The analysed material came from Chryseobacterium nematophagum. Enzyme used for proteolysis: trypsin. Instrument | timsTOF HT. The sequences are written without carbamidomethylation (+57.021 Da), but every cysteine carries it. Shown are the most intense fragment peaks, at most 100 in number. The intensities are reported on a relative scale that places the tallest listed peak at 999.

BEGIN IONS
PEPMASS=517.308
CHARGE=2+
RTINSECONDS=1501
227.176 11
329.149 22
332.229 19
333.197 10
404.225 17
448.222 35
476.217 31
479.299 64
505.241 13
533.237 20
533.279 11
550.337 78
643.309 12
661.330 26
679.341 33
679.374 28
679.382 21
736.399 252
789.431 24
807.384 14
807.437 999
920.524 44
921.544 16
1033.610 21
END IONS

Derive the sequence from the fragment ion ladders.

Precursor m/z 517.308, charge 2+, neutral mass 1032.601 Da.

In the y series, reading runs from the C-terminus and begins at water plus a proton (19.018):
y? 332.229: +313.211 = a gap (residues unknown)
y? 479.299: +147.070 = F
y? 550.337: +71.038 = A
y? 679.374: +129.037 = E
y? 736.399: +57.025 = G
y? 807.437: +71.038 = A
y? 920.524: +113.087 = L/I
From the end of the y ladder to the whole peptide (MH+): 113.08 = L/I

Putting the steps together: LLAGEAF[313.211]. This is not a full sequence. Leu and Ile weigh the same, so both are written L.

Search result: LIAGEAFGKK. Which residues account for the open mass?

- GKK: calculated 313.211, observed 313.211
Total: 1032.597 Da calculated, 1032.601 Da from the precursor.

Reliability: 99%
Peak identities:
227.176	b2
332.229	y3
404.225	y8^2
479.299	y4
550.337	y5
679.374	y6
736.399	y7
789.431	y8-H2O
807.437	y8
920.524	y9
1033.610	p